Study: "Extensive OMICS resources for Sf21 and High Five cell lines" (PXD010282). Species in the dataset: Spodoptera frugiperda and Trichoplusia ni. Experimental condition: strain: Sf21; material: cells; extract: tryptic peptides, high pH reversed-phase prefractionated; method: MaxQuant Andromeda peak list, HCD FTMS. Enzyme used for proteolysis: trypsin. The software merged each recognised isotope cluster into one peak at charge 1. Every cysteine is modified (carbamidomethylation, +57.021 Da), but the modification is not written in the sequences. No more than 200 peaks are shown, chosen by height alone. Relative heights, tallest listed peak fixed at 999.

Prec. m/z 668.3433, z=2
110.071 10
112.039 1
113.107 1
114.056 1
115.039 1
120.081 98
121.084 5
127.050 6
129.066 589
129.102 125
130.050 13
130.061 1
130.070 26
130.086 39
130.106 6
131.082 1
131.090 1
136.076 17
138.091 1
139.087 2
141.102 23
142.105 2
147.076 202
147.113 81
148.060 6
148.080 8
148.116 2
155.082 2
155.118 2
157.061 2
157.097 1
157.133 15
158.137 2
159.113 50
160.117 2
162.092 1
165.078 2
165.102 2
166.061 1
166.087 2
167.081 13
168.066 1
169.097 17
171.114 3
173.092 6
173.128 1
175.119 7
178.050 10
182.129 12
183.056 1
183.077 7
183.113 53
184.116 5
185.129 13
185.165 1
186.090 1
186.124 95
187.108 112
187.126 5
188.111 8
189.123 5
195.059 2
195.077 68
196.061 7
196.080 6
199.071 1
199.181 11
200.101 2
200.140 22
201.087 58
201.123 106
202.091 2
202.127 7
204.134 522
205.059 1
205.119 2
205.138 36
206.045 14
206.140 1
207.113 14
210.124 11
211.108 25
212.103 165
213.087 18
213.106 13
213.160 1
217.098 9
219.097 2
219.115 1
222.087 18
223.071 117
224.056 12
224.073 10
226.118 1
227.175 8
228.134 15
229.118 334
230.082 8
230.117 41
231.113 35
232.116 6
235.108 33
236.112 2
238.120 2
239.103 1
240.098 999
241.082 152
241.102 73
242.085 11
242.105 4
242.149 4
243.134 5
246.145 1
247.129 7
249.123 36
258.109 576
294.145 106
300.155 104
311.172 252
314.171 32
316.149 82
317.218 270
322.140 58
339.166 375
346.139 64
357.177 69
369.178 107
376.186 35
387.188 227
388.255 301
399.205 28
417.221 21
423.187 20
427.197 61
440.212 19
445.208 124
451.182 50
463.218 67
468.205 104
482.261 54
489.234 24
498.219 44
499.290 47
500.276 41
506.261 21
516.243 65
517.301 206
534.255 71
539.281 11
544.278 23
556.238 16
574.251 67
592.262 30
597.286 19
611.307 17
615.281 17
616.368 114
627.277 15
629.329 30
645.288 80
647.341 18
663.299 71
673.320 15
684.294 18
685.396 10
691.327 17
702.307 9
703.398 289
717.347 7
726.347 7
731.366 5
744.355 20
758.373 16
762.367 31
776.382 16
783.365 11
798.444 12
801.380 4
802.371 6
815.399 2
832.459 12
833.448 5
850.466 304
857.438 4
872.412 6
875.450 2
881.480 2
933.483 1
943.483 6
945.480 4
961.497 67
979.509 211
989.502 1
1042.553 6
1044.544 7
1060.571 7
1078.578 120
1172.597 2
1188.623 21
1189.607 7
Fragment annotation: 147.113 (y1+ +K), 204.134 (y2+ +G), 317.218 (y3+ +I), 388.255 (y4+ +A), 517.301 (y5+ +E), 616.368 (y6+ +V), 703.398 (y7+ +S), 850.466 (y8+ +F), 979.509 (y9+ +E), 1078.578 (y10+ +V), 258.109 (b2+ +EQ), 357.177 (b3+ +V), 129.102 (y1-H2O+), 130.086 (y1-NH3+), 186.124 (y2-H2O+), 187.108 (y2-NH3+), 499.290 (y5-H2O+), 500.276 (y5-NH3+), 832.459 (y8-H2O+), 833.448 (y8-NH3+), 417.221 (y8-NH3++), 961.497 (y9-H2O+), 1060.571 (y10-H2O+), 1188.623 (y11-H2O+), 1189.607 (y11-NH3+), 240.098 (b2-H2O+), 241.082 (b2-NH3+), 339.166 (b3-H2O+), 468.205 (b4-H2O+), 615.281 (b5-H2O+), 702.307 (b6-H2O+), 801.380 (b7-H2O+), 230.117 (a2+), 157.133 (int AI-CO), 171.114 (int IG), 173.092 (int EA-CO), 183.077 (int EA-H2O), 185.129 (int AI), 200.140 (int QV-CO), 201.087 (int EA), 201.123 (int VE-CO), 207.113 (int FS-CO), 211.108 (int VE-H2O), 217.098 (int FS-H2O), 228.134 (int QV), 229.118 (int VE), 235.108 (int FS), 242.149 (int AIG), 300.155 (int VEA), 314.171 (int EAI), 316.149 (int SVE), 376.186 (int VEF), 387.188 (int SVEA), 463.218 (int VEFS), 120.081 (imm. F), 121.084 (imm. F 13C), 131.090 (y1-NH3+ 13C), 148.116 (y1+ 13C), 158.137 (int AI-CO 13C), 187.126 (y2-H2O+ 13C), 188.111 (y2-NH3+ 13C), 202.091 (int EA 13C), 202.127 (int VE-CO 13C), 205.138 (y2+ 13C), 206.140 (y2+ 13C2), 236.112 (int FS 13C), 241.102 (b2-H2O+ 13C), 242.085 (b2-NH3+ 13C), 242.105 (b2-H2O+ 13C2)
Possible sequences:
- EQVEFSVEAIGK, 99%
Mods: none
Monoisotopic mass: 1334.6718 Da
Mass error: +0.2 ppm
Explained intensity: 66%
Backbone bonds with an ion: 10 of 11
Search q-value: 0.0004
Observed mass: 1334.672 Da